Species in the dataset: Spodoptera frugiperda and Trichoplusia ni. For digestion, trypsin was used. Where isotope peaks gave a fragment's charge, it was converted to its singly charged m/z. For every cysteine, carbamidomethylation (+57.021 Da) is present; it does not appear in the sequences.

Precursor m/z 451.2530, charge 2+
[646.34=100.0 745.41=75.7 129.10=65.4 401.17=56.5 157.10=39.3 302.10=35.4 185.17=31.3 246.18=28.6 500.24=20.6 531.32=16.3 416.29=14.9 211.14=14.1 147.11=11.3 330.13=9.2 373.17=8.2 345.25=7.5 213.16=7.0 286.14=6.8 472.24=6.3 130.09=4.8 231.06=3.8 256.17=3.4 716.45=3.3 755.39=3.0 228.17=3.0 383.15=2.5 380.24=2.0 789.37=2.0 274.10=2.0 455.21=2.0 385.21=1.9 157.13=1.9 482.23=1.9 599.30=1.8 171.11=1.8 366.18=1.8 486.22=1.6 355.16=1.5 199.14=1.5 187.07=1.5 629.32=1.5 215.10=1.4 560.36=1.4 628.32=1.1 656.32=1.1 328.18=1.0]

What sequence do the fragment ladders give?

Precursor m/z = 451.2530, charge = 2+, neutral mass = 900.491 Da.

y ions in order from the C-terminus, measured from water plus a proton (19.018):
y1 147.11: +128.09 = K
y2 246.18: +99.07 = V
y3 345.25: +99.07 = V
y4 416.29: +71.04 = A
y5 531.32: +115.03 = D
y6 646.34: +115.02 = D
y7 745.41: +99.07 = V
Final y -> MH+: 156.09 = maybe R, or G + V; order not shown

Stepping through the b ions from the N-terminus, beginning from a proton (1.007):
b 157.10: +156.09 = maybe R, or G + V; order not shown
b 256.17: +99.07 = V
b 486.22: +230.05 = perhaps D + D
b 656.32: +170.10 = maybe A + V, or G + L/I; order not shown
b 755.39: +99.07 = V
From: last b ion; to: whole peptide (MH+ - H2O); difference: 128.10 = K

Partial sequence: (156.09 Da)VDDAVVK.

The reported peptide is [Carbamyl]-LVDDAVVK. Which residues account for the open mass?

156.09 Da is [Carbamyl]-L, whose residues add up to 156.090.
The whole peptide comes to 900.492 Da, against 900.491 measured.

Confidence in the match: 85%
Interpreted peaks: y6 at 646.34, y7 at 745.41, a1 at 129.10, VDDA internal at 401.17, b1 at 157.10, DDA internal at 302.10, y2 at 246.18, y5 at 531.32, y4 at 416.29, y1 at 147.11, VDD internal at 330.13, y3 at 345.25, DAV internal at 286.14, y1-NH3 at 130.09, DD internal at 231.06, b2 at 256.17, b7 at 755.39, a2 at 228.17, DAVV internal at 385.21, AV internal at 171.11, b4 at 486.22, VV internal at 199.14, DA internal at 187.07, VD internal at 215.10, b6 at 656.32